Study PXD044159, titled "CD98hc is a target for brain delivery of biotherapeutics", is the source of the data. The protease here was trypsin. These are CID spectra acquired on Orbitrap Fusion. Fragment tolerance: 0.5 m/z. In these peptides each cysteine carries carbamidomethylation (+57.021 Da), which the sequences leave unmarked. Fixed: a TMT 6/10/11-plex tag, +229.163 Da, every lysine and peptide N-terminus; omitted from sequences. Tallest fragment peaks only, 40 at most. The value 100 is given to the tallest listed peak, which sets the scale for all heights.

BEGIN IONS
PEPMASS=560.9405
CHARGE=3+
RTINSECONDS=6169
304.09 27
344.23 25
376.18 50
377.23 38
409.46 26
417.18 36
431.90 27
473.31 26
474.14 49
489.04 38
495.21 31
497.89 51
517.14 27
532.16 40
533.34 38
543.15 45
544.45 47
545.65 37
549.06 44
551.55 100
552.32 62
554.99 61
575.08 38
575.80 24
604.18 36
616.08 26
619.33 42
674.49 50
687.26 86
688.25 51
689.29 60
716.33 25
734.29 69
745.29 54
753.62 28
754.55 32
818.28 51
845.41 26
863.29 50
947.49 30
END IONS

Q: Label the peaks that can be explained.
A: [(304.09, "y2"), (417.18, "y3"), (532.16, "y4"), (619.33, "y5"), (734.29, "y6"), (863.29, "y7"), (431.90, "y7^2"), (497.89, "y8^2"), (616.08, "b3"), (687.26, "b4"), (344.23, "b4^2"), (818.28, "b5"), (947.49, "b6"), (474.14, "b6^2"), (575.08, "b8^2"), (689.29, "b10^2"), (753.62, "b11^2"), (716.33, "y6-H2O"), (554.99, "precursor-H2O^3")]

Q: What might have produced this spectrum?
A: ISWAMEDSDLER (near certain, 99%)

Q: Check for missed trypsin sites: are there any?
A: No missed cleavages.